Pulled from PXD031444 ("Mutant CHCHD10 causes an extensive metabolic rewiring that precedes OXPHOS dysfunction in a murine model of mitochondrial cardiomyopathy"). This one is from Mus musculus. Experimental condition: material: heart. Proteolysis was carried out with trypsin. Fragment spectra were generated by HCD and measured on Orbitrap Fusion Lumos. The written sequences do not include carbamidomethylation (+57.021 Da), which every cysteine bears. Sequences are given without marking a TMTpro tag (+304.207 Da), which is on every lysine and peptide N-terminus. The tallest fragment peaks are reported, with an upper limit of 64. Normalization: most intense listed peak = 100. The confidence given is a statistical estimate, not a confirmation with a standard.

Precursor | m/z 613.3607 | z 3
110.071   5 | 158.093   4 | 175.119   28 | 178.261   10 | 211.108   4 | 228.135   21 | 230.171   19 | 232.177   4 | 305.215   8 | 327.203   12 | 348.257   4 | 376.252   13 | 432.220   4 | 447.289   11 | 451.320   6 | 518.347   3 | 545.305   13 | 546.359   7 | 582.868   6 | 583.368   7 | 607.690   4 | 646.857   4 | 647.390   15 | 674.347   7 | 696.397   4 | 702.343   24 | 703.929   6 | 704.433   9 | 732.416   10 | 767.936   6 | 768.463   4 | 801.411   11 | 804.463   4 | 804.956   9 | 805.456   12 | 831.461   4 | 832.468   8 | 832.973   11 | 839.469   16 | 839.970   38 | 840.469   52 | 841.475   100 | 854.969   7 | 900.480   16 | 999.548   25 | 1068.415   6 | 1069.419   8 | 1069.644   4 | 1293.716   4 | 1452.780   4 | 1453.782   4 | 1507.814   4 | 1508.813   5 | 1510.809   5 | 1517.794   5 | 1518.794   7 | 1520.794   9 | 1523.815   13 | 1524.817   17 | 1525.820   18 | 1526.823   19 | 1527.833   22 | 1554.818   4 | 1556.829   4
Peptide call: AAVGKEEIQER (prob. 99%)
Modified residues: only the fixed ones | Chemical formula: C67[13C]14H138N18[15N]4O25 | Mass error: +2.6 ppm | Share of listed intensity explained: 21% | Backbone bonds with an ion: 8 of 10 | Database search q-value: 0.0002 | Protein match: Spectrin alpha chain, erythrocytic 1 (Spta1, P08032) | Protein's organism: Mus musculus | Neutral mass: 1837.060 Da | Residues whose order the peaks leave open: G4-K5, Q9-E10
Ions assigned:
175.119: y1
647.390: b7^2
376.252: b1
545.305: y4
447.289: b2
704.433: b8^2 isotope
305.215: cleaved tag
674.347: y5
546.359: b3
583.368: b6^2 isotope
582.868: b6^2
703.929: b8^2
432.220: y3
607.690: precursor-NH3^3
348.257: a1
646.857: y8^2
158.093: y1-NH3
696.397: y9^2
518.347: b5^2